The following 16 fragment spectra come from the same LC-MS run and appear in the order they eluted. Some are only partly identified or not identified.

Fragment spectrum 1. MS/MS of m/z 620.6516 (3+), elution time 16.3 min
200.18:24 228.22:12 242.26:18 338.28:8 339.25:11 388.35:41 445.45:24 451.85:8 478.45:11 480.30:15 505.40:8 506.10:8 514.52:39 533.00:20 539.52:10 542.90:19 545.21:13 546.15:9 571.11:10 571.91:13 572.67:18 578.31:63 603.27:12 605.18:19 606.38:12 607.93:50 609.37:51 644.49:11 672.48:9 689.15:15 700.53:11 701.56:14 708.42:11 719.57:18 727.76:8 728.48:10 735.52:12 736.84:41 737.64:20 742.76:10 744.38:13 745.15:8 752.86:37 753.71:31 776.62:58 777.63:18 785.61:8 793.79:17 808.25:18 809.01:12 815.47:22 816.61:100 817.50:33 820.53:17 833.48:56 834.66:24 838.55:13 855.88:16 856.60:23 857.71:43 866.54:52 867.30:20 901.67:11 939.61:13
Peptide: QVDLEGERASQ(deam)EEKIK
How sure: 0.55
Not ruled out: none found
Neutral mass: 1858.933 Da
Interpreted peaks:
200.18 → a2
228.22 → b2
242.26 → y2-H2O
388.35 → y3
545.21 → y9^2+ or y14^3+
578.31 → y15^3+
607.93 → b11^2+
672.48 → b12^2+
727.76 → b13-H2O^2+
736.84 → b13^2+
816.61 → y14^2+
857.71 → b15^2+
866.54 → y15^2+

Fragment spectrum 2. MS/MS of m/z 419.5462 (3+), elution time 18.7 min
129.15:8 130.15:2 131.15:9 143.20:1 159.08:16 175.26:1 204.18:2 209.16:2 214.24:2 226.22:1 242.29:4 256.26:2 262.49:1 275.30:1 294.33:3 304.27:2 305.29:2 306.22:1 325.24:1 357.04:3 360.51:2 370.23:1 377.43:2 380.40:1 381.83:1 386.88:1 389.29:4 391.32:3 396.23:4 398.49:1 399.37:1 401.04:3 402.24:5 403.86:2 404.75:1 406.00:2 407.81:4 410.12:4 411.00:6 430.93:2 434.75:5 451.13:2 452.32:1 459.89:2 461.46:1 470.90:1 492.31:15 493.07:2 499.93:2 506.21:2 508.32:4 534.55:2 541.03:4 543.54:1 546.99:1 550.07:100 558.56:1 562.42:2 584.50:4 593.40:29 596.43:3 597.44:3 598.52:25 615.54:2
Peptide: ASN(deam)DRPPGTGGVK
How sure: 0.99
Not ruled out: none found
Mass error: +0.9 ppm
Neutral mass: 1255.617 Da
Interpreted peaks:
131.15 → a2
159.08 → b2
256.26 → b3-H2O
357.04 → y8^2+
389.29 → b4
492.31 → y10^2+
550.07 → y11^2+
593.40 → y12^2+
598.52 → y7-NH3

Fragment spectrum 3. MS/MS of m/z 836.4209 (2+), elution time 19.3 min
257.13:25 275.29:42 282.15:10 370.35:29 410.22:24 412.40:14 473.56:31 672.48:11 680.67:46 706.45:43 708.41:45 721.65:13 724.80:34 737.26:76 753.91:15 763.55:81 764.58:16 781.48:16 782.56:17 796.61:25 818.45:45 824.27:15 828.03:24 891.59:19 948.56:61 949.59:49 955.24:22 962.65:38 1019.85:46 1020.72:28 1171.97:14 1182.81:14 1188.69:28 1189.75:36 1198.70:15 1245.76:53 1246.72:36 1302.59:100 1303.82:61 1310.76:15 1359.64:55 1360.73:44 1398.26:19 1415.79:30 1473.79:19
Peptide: AQIGGPEAGK(cam)SEQSGAK
How sure: 0.35
Not ruled out: (cam)-AQIGGPEAGKSEQSGAK, probability 0.20; AQIGGPEAGKSE(cam)QSGAK, probability 0.15
Neutral mass: 1670.827 Da
Interpreted peaks (best match):
275.29 → y3
370.35 → b4
410.22 → b5-NH3
680.67 → y14^2+
706.45 → y7
737.26 → y15^2+
763.55 → b16^2+ or b9-H2O
781.48 → b9
891.59 → y8
948.56 → y9
1182.81 → b12
1245.76 → y12
1246.72 → y12 13C
1302.59 → y13
1310.76 → b13
1359.64 → y14
1360.73 → y14 13C

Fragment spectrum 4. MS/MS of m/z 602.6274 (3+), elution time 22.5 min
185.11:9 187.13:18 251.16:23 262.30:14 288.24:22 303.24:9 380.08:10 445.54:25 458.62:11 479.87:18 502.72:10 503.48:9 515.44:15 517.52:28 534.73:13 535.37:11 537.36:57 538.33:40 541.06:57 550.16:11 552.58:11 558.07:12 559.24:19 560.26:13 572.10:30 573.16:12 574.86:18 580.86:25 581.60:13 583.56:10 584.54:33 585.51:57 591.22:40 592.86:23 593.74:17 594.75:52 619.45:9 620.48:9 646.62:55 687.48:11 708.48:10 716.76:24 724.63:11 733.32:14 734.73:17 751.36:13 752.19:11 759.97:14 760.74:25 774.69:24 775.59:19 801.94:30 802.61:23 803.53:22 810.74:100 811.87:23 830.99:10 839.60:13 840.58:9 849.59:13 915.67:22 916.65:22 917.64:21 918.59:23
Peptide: GETSGRVDDNEETIK(fo)K
How sure: 0.80
Not ruled out: GETSGRVDDNEET(fo)IKK, probability 0.05
Neutral mass: 1804.860 Da
Interpreted peaks (best match):
187.13 → b2
288.24 → b3
303.24 → y2
517.52 → y4
541.06 → y14^3+
580.86 → b11^2+
646.62 → y5
687.48 → b7
716.76 → y12^2+
759.97 → y13^2+
802.61 → b8
810.74 → y14^2+

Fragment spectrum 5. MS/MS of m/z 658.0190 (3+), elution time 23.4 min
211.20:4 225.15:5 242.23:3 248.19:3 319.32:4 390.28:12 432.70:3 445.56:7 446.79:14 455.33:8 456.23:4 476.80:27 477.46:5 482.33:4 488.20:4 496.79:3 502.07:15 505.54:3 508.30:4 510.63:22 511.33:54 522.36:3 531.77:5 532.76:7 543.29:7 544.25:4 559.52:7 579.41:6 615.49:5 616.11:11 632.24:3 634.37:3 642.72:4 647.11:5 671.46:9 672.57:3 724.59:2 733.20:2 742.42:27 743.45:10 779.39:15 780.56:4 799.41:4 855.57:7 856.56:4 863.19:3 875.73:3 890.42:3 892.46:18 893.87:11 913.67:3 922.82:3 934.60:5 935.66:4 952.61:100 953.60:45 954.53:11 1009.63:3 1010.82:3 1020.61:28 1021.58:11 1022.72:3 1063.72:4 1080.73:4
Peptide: (cam)-KGQHAAEIQPLAQSHATK
How sure: 0.65
Not ruled out: K(cam)GQHAAEIQPLAQSHATK, probability 0.05
Neutral mass: 1971.035 Da
Interpreted peaks (best match):
248.19 → y2
319.32 → y3
390.28 → b7^2+
446.79 → b8^2+
476.80 → y9^2+
502.07 → b9-H2O^2+
508.30 → b4
510.63 → b9^2+
543.29 → y5
559.52 → b10^2+
579.41 → b5
616.11 → b11^2+
671.46 → y6
672.57 → y6 13C
742.42 → y7
743.45 → y7 13C
779.39 → b7
780.56 → b7 13C
855.57 → y8
863.19 → b16^2+
892.46 → b8
893.87 → y17^2+
913.67 → b17^2+
934.60 → y9-H2O
935.66 → y9-H2O 13C
952.61 → y9
953.60 → y9 13C
1020.61 → b9
1021.58 → b9 13C
1080.73 → y10

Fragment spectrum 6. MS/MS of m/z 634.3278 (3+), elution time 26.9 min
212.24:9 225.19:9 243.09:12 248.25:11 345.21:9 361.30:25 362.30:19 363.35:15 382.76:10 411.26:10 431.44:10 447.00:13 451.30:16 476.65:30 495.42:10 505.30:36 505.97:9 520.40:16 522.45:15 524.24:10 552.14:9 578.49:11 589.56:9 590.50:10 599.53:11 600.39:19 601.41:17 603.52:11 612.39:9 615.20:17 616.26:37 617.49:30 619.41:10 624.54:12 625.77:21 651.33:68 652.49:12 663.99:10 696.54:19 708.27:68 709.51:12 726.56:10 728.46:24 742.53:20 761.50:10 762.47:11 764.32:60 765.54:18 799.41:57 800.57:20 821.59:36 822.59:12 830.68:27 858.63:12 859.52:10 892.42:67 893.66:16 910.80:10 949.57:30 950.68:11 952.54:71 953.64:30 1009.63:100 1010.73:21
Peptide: LQELC(cam)RGWLRPEM(cam)R
How sure: 0.35
Not ruled out: FTMKTVLMLADQM(ox)ISR, probability 0.05
Neutral mass: 1899.962 Da
Interpreted peaks (best match):
345.21 → y2-H2O
522.45 → b8^2+
696.54 → b11-H2O^2+
830.68 → y12^2+
858.63 → y6

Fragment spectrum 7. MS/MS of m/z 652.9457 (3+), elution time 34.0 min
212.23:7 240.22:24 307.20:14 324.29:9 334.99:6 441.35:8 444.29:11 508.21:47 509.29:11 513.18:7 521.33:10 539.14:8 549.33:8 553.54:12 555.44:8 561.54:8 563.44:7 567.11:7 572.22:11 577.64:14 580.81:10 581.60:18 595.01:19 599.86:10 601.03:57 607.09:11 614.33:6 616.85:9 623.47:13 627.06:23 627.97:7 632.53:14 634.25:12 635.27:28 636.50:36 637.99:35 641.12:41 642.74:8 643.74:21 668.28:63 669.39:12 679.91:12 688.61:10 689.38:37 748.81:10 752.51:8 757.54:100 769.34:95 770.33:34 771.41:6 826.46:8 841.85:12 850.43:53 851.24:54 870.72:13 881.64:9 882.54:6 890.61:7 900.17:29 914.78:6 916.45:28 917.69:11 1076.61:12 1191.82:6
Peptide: GTVWHK(cam)DC(cam)FTC(cam)SNC(cam)K
How sure: 0.35
Not ruled out: GTVWHKD(cam)C(cam)FTC(cam)SNC(cam)K, probability 0.25; GTVWH(cam)KDC(cam)FTC(cam)SNC(cam)K, probability 0.10
Neutral mass: 1955.815 Da
Interpreted peaks (best match):
240.22 → b3-H2O
307.20 → y2
441.35 → b7^2+
444.29 → b4
508.21 → y4
509.29 → y4 13C
521.33 → b8^2+
563.44 → b5-H2O
595.01 → b9^2+
634.25 → y14^3+
636.50 → b10-H2O^2+
668.28 → y5
669.39 → y5 13C
679.91 → y10-H2O^2+
757.54 → y11^2+
769.34 → y6
770.33 → y6 13C
850.43 → y12^2+
900.17 → y13^2+
916.45 → y7

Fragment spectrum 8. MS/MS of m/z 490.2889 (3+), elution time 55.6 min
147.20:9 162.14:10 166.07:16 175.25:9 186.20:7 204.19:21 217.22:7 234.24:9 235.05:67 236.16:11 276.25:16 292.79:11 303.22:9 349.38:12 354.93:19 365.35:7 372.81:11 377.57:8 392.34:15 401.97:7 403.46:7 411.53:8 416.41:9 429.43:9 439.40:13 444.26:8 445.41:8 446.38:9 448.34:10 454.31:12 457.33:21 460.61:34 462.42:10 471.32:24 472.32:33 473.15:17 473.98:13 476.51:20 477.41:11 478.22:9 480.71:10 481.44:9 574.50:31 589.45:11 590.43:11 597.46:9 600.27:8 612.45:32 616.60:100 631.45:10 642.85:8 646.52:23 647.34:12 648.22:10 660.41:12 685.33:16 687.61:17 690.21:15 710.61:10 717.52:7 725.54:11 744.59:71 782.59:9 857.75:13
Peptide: (cam)-AGKQGLLGINIAEK
How sure: 0.50
Not ruled out: AGK(cam)QGLLGINIAEK, probability 0.15
Neutral mass: 1467.845 Da
Interpreted peaks (best match):
147.20 → y1
186.20 → b2
276.25 → y2
372.81 → y7^2+
429.43 → y8^2+
460.61 → y4
481.44 → b5-H2O
574.50 → y5
597.46 → b12^2+
612.45 → b6
642.85 → y12^2+
687.61 → y6
725.54 → b7
744.59 → y7
782.59 → b8
857.75 → y8

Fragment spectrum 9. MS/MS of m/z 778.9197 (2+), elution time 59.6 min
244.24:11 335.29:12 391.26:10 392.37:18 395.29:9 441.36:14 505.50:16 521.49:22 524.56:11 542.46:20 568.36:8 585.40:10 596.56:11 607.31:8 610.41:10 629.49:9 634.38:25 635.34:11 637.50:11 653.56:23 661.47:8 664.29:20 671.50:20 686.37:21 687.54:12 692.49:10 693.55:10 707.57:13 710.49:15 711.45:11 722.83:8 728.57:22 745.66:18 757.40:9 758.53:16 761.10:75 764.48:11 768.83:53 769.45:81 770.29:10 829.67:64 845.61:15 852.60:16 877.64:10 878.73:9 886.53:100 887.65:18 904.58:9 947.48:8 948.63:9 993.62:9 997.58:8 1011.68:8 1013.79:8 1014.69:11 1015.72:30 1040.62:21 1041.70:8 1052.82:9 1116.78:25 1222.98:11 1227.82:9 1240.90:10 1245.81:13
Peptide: VLVETEGPAGVAVM(cam)K
How sure: 0.65
Not ruled out: VLVETEGPAGVAVMK(cam), probability 0.10
Neutral mass: 1555.825 Da
Interpreted peaks (best match):
335.29 → y2
441.36 → b4
505.50 → y4
524.56 → b5-H2O
542.46 → b5
653.56 → b6-H2O
661.47 → y6
671.50 → b6
710.49 → b7-H2O
728.57 → b7
769.45 → precursor-H2O^2+
829.67 → y8
886.53 → y9
887.65 → y9 13C
1015.72 → y10
1052.82 → b11
1116.78 → y11
1222.98 → b13
1227.82 → y12-H2O
1245.81 → y12

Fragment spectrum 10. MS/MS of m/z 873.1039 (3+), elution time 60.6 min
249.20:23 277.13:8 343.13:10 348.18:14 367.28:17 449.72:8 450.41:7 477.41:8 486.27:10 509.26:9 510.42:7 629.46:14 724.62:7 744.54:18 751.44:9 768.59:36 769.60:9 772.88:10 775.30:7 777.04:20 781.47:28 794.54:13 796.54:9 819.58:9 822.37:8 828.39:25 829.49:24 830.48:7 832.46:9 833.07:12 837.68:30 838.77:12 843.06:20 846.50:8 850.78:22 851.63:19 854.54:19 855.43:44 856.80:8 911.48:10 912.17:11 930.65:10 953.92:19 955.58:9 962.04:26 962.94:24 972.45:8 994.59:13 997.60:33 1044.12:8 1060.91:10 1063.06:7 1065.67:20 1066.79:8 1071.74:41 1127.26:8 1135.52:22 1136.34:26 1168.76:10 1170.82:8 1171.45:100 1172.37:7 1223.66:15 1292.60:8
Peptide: YLAEFATGNDRK(cam)EAAENSLVAYK
How sure: 0.20
Not ruled out: YLAEFATGNDRKE(cam)AAENSLVAYK, probability 0.15; YLAEFATGND(cam)RKEAAENSLVAYK, probability 0.05
Neutral mass: 2616.290 Da
Interpreted peaks (best match):
249.20 → a2
277.13 → b2
348.18 → b3
477.41 → b4
768.59 → y13^2+
777.04 → b13^2+
794.54 → y7
796.54 → b7
911.48 → y16^2+
962.04 → y17^2+
994.59 → y9
997.60 → y18^2+
1065.67 → y10
1066.79 → y10 13C
1135.52 → y20^2+
1171.45 → y21^2+

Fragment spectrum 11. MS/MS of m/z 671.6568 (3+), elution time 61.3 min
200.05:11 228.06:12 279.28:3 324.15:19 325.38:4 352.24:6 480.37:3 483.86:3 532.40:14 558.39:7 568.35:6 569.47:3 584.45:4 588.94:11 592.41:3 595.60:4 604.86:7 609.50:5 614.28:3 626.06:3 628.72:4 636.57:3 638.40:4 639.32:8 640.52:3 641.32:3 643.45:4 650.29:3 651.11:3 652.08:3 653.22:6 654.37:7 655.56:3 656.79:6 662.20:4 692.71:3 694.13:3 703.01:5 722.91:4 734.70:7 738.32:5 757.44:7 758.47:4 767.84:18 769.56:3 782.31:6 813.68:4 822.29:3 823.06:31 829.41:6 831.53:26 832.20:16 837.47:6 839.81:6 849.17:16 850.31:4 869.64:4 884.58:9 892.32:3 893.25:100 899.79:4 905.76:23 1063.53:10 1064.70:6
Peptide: (cam)-FFQEEVIPHHTEWEK
How sure: 0.75
Not ruled out: none found
Neutral mass: 2011.949 Da
Interpreted peaks:
324.15 → a2
352.24 → b2
480.37 → b3
483.86 → y7^2+
532.40 → y8^2+
588.94 → y9^2+
609.50 → b4
638.40 → y10^2+
738.32 → b5
829.41 → y6
831.53 → y13^2+
837.47 → b6
869.64 → b13^2+
1063.53 → y8
1064.70 → y8 13C

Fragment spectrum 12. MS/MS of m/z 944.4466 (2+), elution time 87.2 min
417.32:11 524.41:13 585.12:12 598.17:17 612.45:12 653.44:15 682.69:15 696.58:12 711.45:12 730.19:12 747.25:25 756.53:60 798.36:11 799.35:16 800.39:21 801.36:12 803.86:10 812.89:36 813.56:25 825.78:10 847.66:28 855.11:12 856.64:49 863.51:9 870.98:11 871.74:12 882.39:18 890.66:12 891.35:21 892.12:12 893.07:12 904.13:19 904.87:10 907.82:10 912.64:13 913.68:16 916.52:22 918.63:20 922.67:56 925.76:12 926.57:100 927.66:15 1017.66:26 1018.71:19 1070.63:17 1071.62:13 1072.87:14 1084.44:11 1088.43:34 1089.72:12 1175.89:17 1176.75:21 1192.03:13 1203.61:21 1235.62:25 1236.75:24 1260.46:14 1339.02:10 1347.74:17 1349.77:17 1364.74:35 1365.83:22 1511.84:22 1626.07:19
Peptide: (cam)-ELTEEKETAFEFLSSA
How sure: 0.20
Not ruled out: ELTEEKE(cam)TAFEFLSSA, probability 0.20; ELTEEK(cam)ETAFEFLSSA, probability 0.15; ELTEE(cam)KETAFEFLSSA, probability 0.05
Neutral mass: 1886.879 Da
Interpreted peaks (best match):
524.41 → y5
653.44 → y6
756.53 → b12^2+
800.39 → y7
801.36 → y7 13C
812.89 → b13^2+
856.64 → b14^2+
871.74 → y8
916.52 → b7
1017.66 → b8
1018.71 → b8 13C
1070.63 → b9-H2O
1088.43 → b9
1235.62 → b10
1236.75 → b10 13C
1347.74 → b11-NH3
1364.74 → b11
1365.83 → b11 13C
1511.84 → b12

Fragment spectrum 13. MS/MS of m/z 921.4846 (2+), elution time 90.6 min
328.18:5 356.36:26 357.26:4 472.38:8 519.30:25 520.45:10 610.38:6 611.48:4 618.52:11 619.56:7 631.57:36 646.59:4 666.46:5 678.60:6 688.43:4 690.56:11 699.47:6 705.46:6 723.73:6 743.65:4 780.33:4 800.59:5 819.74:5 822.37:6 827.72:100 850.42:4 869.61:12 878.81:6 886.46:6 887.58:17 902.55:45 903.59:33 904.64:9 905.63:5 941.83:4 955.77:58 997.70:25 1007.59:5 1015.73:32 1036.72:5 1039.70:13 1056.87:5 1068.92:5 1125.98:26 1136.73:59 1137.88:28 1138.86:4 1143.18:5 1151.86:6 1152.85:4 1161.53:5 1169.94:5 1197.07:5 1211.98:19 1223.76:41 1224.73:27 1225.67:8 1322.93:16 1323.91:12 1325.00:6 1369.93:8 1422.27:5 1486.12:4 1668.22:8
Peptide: (carb)-SILYVSPHPDAFPSLR
How sure: 0.75
Not ruled out: none found
Neutral mass: 1840.955 Da
Interpreted peaks:
472.38 → y4
520.45 → b4
678.60 → a6
688.43 → b6-H2O
690.56 → y6
743.65 → y13^2+
902.55 → y8
903.59 → y8 13C
1039.70 → y9
1136.73 → y10
1137.88 → y10 13C
1223.76 → y11
1224.73 → y11 13C
1322.93 → y12
1323.91 → y12 13C

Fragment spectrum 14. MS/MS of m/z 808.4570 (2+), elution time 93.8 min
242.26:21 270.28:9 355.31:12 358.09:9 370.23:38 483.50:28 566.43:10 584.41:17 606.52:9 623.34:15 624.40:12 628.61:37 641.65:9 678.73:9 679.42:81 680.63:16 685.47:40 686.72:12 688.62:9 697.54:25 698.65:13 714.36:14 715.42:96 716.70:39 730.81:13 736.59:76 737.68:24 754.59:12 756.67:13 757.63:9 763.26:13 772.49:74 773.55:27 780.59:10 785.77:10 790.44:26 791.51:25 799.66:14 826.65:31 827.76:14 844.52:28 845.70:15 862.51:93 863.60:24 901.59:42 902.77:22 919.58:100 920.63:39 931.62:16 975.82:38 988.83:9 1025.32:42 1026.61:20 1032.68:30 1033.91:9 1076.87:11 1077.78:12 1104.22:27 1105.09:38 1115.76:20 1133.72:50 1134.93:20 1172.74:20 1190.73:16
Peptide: no confident match
Neutral mass: 1614.899 Da

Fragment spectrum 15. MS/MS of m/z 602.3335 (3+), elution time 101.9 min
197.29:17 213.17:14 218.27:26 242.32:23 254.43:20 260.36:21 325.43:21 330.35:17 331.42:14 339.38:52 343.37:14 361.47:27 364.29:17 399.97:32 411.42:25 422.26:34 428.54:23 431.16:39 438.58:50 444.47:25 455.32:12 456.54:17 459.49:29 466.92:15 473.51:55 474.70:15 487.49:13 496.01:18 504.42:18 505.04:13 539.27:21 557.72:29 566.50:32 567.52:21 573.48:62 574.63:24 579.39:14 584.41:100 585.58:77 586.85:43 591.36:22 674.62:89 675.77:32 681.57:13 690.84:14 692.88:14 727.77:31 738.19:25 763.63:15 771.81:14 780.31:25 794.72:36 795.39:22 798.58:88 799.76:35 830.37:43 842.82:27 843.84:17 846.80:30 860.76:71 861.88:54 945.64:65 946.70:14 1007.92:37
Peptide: LKAEE(cam)VAFWTELLAK
How sure: 0.25
Not ruled out: LKAE(cam)EVAFWTELLAK, probability 0.25; LK(cam)AEEVAFWTELLAK, probability 0.15; (cam)-LKAEEVAFWTELLAK, probability 0.10
Neutral mass: 1803.979 Da
Interpreted peaks (best match):
218.27 → y2
242.32 → b2
399.97 → b7^2+
431.16 → y7^2+
444.47 → y4
473.51 → b8^2+
504.42 → y8^2+
557.72 → b9-H2O^2+
566.50 → b9^2+
573.48 → y5
574.63 → y5 13C
674.62 → y6
675.77 → y6 13C
681.57 → b11^2+
727.77 → b6
738.19 → b12^2+ or y12-H2O^2+
794.72 → b13^2+
798.58 → b7
799.76 → b7 13C
830.37 → b14^2+
846.80 → y14^2+
860.76 → y7
945.64 → b8
946.70 → b8 13C
1007.92 → y8

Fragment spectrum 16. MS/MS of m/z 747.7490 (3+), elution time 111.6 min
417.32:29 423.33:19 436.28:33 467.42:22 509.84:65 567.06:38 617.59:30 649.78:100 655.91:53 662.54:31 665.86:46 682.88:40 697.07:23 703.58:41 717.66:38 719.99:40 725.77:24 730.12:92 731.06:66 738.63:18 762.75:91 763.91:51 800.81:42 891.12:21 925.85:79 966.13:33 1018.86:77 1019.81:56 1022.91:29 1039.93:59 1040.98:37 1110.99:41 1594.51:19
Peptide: KLDQDTVFALANYILFK(cam)GK
How sure: 0.35
Not ruled out: none found
Neutral mass: 2240.225 Da
Interpreted peaks:
467.42 → b4-H2O
509.84 → b9^2+
649.78 → y5
762.75 → y6
763.91 → y6 13C
800.81 → b7
925.85 → y7
1018.86 → b9
1022.91 → y8-NH3
1039.93 → y8
1040.98 → y8 13C
1110.99 → y9

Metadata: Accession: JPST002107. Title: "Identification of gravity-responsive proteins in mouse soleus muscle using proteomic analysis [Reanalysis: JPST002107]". Derived from Mus musculus. Proteomic study of mouse soleus muscle under altered gravity (spaceflight, hypergravity and hindlimb unloading) to find gravity-responsive proteins linked to muscle and bone loss. Muscles from male C57BL/6J mice were analysed against matched controls, and soluble and insoluble protein fractions appear to have been measured separately. Soleus muscle proteins, apparently split into soluble and insoluble fractions, tryptic digestion, LC-MS/MS data-dependent acquisition on LTQ Orbitrap Elite; Mascot search against UniProt, 1% FDR; label-free quantification in Progenesis. Experimental condition: strain: C57BL/6J; material: soleus muscle; treatment: spaceflight. Cleaved with trypsin. Acquisition instrument: LTQ Orbitrap Elite. Expect fragment mass errors of up to 0.5 m/z.